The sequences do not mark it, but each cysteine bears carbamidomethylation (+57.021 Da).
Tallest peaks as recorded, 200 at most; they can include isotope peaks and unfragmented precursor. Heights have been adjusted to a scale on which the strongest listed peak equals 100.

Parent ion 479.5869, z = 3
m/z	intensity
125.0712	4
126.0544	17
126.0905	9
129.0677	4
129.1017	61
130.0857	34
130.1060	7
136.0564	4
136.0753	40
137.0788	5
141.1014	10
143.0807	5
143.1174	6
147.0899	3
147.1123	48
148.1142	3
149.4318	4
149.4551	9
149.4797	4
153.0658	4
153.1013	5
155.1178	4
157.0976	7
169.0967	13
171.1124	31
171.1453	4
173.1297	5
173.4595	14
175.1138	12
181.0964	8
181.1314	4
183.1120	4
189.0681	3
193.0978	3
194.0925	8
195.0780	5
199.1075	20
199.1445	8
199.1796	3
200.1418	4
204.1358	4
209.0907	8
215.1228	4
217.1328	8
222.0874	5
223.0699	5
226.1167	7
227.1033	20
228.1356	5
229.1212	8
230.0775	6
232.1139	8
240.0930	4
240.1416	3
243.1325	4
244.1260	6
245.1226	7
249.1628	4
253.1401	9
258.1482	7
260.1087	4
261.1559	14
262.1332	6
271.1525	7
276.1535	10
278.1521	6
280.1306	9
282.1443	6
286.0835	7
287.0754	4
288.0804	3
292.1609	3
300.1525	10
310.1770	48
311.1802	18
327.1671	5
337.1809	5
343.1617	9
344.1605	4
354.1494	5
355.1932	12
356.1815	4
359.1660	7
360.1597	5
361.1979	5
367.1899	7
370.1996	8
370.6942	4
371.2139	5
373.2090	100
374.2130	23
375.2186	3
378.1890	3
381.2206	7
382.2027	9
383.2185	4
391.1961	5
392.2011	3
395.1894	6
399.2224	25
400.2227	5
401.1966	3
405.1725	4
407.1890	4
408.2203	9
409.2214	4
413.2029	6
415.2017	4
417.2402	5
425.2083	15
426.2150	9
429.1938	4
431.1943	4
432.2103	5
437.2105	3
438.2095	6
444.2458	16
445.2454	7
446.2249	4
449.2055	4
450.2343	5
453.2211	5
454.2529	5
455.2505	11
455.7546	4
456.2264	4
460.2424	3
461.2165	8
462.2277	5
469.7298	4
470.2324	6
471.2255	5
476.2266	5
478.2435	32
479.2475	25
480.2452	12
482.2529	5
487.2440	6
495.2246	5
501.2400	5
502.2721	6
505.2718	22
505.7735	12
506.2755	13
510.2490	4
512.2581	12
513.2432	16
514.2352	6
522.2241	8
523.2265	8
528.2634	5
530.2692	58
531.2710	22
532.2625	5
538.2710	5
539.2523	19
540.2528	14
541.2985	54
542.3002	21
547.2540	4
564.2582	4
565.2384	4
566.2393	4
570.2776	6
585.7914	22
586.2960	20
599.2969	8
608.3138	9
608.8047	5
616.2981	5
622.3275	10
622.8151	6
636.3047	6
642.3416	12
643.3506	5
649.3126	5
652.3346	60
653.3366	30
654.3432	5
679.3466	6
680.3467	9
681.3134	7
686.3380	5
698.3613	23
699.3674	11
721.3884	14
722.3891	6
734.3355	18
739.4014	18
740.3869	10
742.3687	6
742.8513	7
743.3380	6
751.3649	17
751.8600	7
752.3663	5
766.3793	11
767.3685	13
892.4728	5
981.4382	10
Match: (+42.01)-KEVMPAPTPAPEK (confidence 0.99)
Monoisotopic mass: 1435.7381 Da
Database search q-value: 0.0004
Species: Fusobacterium nucleatum
Observed mass: 1435.739 Da
Labelled peaks: 129.1017 [y1-H2O] | 130.0857 [y1-NH3] | 130.1060 [y1-H2O 13C] | 143.1174 [a1] | 147.1123 [y1] | 148.1142 [y1 13C] | 171.1124 [b1] | 258.1482 [y2-H2O] | 271.1525 [y5²⁺] | 276.1535 [y2] | 282.1443 [b2-H2O] | 300.1525 [b2] | 355.1932 [y3-H2O] | 356.1815 [y3-NH3] | 360.1597 [internal EVM] | 361.1979 [y7-H2O²⁺] | 370.1996 [y7²⁺] | 373.2090 [y3] | 374.2130 [y3 13C] | 375.2186 [y3 13C2] | 381.2206 [b3-H2O] | 382.2027 [b3-NH3] | 395.1894 [internal PAPE] | 399.2224 [b3] | 400.2227 [b3 13C] | 444.2458 [y4] | 445.2454 [y4 13C] | 454.2529 [y9²⁺] | 502.2721 [a4] | 512.2581 [b4-H2O] | 513.2432 [b4-NH3] | 530.2692 [b4] | 531.2710 [b4 13C] | 541.2985 [y5] | 542.3002 [y5 13C] | 642.3416 [y6] | 643.3506 [y6 13C] | 680.3467 [b6-H2O] | 681.3134 [b6-NH3] | 698.3613 [b6] | 699.3674 [b6 13C] | 721.3884 [y7-H2O] | 722.3891 [y7-H2O 13C] | 739.4014 [y7]

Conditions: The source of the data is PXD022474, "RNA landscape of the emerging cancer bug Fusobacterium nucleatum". Sampled organism(s): Fusobacterium nucleatum subsp. nucleatum ATCC 23726. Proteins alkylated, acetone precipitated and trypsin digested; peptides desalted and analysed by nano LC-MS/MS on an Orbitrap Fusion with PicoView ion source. The sample: strain: ATCC 23726. The digest was prepared with trypsin. Note that the data were acquired on Orbitrap Fusion with HCD fragmentation.